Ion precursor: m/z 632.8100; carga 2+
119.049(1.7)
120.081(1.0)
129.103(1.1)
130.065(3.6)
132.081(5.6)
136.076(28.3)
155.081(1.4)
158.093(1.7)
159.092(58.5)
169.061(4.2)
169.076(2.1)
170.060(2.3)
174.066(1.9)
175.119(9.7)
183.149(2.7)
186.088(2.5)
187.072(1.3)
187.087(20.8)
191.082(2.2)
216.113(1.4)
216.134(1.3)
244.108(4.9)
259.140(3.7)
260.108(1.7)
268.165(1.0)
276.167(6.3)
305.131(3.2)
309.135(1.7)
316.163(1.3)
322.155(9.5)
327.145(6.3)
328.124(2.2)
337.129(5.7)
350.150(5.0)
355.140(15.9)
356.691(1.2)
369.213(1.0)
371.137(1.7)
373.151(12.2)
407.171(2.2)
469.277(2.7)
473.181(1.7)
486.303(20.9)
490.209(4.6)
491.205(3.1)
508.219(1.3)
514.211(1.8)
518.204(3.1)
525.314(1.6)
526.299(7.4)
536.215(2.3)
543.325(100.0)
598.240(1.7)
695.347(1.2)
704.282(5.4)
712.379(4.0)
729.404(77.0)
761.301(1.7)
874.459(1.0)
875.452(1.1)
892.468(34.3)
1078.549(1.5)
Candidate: Q[Deamidated]GWYWGPITR
Confidence: secure, 99%
PTMs: deamidation on Q1; Elemental formula: C61H81N15O15; Calculated monoisotopic mass: 1263.6037 Da; Mass error: +1.4 ppm; Intensity explained: 83%; Source protein: Suppressor of cytokine signaling 6 (SOCS6, O14544); Protein positions: 382-391; Taxon: Homo sapiens; Neutral mass: 1263.605 Da
Annotation:
136.076: imm. Y
155.081: int(GP)
158.093: y1-NH3
159.092: imm. W
169.061: b2-H2O
175.119: y1
187.072: b2
216.113: int(GW-CO)
244.108: int(GW)
259.140: y2-NH3
268.165: int(GPI)
276.167: y2
322.155: int(WY-CO)
350.150: int(WY)
355.140: b3-H2O
356.691: y6-NH3 2+
369.213: int(GPIT)
373.151: b3
407.171: int(GWY)
469.277: y4-NH3
486.303: y4
508.219: a4
518.204: b4-H2O
525.314: y5-H2O
526.299: y5-NH3
536.215: b4
543.325: y5
704.282: b5-H2O
712.379: y6-NH3
729.404: y6
761.301: b6-H2O
874.459: y7-H2O
892.468: y7
1078.549: y8

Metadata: Origin (species): Homo sapiens. The peptides come from proteins digested with trypsin. The method of fragmentation was HCD.